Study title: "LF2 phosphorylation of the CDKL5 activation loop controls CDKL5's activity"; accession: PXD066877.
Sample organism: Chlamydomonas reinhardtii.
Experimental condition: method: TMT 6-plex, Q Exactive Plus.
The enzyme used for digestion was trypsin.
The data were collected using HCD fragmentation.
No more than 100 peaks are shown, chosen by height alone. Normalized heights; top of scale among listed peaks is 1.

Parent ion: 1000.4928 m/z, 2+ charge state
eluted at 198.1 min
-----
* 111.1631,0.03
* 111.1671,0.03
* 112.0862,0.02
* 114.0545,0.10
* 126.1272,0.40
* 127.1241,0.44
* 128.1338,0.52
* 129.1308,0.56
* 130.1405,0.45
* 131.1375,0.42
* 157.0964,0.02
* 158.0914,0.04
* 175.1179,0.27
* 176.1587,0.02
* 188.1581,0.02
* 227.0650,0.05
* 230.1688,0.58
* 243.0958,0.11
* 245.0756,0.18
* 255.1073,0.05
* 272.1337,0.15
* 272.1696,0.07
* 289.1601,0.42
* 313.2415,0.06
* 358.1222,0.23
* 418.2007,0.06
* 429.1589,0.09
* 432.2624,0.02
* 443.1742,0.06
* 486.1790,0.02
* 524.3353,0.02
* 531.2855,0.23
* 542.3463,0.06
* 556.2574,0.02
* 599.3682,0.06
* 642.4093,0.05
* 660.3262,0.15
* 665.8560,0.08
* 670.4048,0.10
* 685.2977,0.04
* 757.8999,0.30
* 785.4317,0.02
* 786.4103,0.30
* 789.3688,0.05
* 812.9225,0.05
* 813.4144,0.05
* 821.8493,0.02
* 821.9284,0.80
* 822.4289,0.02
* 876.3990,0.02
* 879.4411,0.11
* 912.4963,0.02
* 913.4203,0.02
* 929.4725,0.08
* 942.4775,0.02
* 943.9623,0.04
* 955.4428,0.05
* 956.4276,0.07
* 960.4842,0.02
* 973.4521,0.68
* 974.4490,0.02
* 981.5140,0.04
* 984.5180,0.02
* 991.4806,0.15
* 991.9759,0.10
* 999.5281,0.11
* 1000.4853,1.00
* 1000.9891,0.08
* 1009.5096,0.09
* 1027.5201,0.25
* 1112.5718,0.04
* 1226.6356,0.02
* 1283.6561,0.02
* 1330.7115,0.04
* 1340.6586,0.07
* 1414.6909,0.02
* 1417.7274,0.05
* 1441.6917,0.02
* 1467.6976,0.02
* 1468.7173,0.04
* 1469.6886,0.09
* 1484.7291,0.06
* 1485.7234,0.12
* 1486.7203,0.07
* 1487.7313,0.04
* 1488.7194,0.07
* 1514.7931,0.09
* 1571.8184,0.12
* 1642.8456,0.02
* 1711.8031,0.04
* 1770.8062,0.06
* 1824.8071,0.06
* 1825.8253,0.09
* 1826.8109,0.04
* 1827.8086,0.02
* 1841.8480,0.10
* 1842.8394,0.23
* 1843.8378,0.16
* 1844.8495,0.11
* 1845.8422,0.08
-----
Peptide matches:
* [Acetyl]-AEDAGPSK[TMT6plex]PSEELENR (secure)
Modifications: acetylation on the N-terminus and a TMT 6/10/11-plex tag on K8
Formula: C80[13C]4H135N22[15N]O33
Bonds covered: 15 of 15
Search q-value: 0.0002
Protein's organism: Chlamydomonas reinhardtii
Neutral mass: 1998.971 Da
Peak assignments:
precursor++	1000.4853
y13++	821.9284
y8	973.4521
tag ion	230.1688
reporter	129.1308
reporter	128.1338
reporter	130.1405
reporter	127.1241
y2	289.1601
reporter	131.1375
reporter	126.1272
y11++	757.8999
y12++	786.4103
y1	175.1179
b8	1027.5201
b3	358.1222
y4	531.2855
int ED	245.0756
y2-NH3	272.1337
y5	660.3262
precursor-H2O++	991.4806
y12	1571.8184
b2	243.0958
y14++	879.4411
a8	999.5281
b1	114.0545
precursor-H2O++ 13C	991.9759
y11	1514.7931
b4	429.1589
b12	1469.6886
b8-H2O	1009.5096
precursor++ 13C	1000.9891
y9++	665.8560
y8-NH3	956.4276
int PSEE	443.1742
y3	418.2007
int GPSK[TMT6plex]	599.3682
int PSK[TMT6plex]	542.3463
int ED-H2O	227.0650
y8-H2O	955.4428
y13-NH3++	813.4144
y6	789.3688
y13-H2O++	812.9225
y10	1417.7274
b14	1711.8031
y1-NH3	158.0914
y9	1330.7115
y15++	943.9623
int PSEELE	685.2977
b5	486.1790
int PSK[TMT6plex]-H2O	524.3353
imm(R-NH3)	112.0862
y7	876.3990
a12	1441.6917
y13	1642.8456
int PSEEL	556.2574
y13++ 13C	822.4289
y8 13C	974.4490